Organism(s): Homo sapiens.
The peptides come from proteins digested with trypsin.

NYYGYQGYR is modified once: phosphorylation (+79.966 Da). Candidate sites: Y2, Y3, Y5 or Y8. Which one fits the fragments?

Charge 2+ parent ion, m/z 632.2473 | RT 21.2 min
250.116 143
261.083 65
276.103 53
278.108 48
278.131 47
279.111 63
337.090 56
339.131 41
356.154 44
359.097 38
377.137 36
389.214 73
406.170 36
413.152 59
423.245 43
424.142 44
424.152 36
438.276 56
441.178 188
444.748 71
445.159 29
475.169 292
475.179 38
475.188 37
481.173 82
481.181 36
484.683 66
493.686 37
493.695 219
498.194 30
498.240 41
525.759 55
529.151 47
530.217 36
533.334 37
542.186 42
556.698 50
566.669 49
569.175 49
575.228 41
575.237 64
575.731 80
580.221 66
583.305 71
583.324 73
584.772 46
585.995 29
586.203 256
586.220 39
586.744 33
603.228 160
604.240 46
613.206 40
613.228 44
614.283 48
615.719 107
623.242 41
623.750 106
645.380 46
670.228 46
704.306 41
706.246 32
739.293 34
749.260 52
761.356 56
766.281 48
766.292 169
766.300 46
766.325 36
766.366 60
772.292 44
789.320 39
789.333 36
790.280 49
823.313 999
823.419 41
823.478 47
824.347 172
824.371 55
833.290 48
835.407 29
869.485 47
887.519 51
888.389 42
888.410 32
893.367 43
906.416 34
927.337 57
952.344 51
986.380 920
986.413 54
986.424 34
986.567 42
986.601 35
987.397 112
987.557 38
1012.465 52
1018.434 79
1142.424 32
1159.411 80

The ion evidence from y3 at 475.169, y4 at 603.228 and b6 at 789.320 matches a modified Y8 and not a modification on Y5. Agreement with b3 at 441.178, y3 at 475.169 and y6 at 823.313 is found for Y8 but not for Y3. A fit to y3 at 475.169, y6 at 823.313 and y7 at 986.380 is obtained with Y8 and not with Y2. The site is Y8, and the peptide is written NYYGYQGY(ph)R.

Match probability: 0.99
Peak annotations: 250.116 (a2) | 261.083 (b2-NH3) | 406.170 (int GYQG) | 424.152 (b3-NH3) | 441.178 (b3) | 475.169 (y3) | 481.173 (b4-NH3) | 493.695 (y7++) | 498.194 (b4) | 575.228 (y8++) | 586.203 (y4-NH3) | 603.228 (y4) | 623.242 (precursor-H2O++) | 749.260 (y5-NH3) | 766.292 (y5) | 772.292 (b6-NH3) | 789.320 (b6) | 823.313 (y6) | 986.380 (y7)